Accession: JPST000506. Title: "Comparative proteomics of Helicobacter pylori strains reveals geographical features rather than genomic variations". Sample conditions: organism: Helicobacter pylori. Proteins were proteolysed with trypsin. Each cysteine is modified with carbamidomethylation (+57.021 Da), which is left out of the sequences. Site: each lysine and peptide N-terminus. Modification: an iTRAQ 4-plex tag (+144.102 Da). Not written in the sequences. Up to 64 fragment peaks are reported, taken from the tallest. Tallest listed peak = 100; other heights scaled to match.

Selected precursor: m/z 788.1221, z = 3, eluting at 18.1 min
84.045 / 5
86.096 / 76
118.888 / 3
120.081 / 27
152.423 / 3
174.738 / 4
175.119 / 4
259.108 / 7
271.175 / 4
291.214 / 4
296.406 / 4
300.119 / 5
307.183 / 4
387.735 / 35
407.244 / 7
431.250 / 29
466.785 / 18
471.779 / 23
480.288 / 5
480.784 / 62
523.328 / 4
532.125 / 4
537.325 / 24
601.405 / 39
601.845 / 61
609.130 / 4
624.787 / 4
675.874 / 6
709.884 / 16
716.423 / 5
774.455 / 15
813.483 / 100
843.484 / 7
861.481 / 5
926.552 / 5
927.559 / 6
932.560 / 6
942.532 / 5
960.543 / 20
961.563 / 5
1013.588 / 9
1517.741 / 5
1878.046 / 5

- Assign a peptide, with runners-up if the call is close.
  EKLDSVIEFSIPDSLLIR
Estimated confidence: confident

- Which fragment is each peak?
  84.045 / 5 imm(E-H2O)
86.096 / 76 imm(L/I)
118.888 / 3 ?
120.081 / 27 imm(F)
152.423 / 3 ?
174.738 / 4 ?
175.119 / 4 y1+
259.108 / 7 ?
271.175 / 4 y2-NH3+
291.214 / 4 ?
296.406 / 4 ?
300.119 / 5 int PDS
307.183 / 4 ?
387.735 / 35 b4++
407.244 / 7 y7++
431.250 / 29 b5++
466.785 / 18 ?
471.779 / 23 b6-H2O++
480.288 / 5 ?
480.784 / 62 b6++
523.328 / 4 ?
532.125 / 4 ?
537.325 / 24 b7++
601.405 / 39 y5+
601.845 / 61 b8++
609.130 / 4 ?
624.787 / 4 ?
675.874 / 6 ?
709.884 / 16 b10-H2O++
716.423 / 5 y6+
774.455 / 15 b4+
813.483 / 100 y7+
843.484 / 7 b5-H2O+
861.481 / 5 b5+
926.552 / 5 y8+
927.559 / 6 y8+ iso1
932.560 / 6 a6+
942.532 / 5 b6-H2O+
960.543 / 20 b6+
961.563 / 5 ?
1013.588 / 9 y9+
1517.741 / 5 ?
1878.046 / 5 ?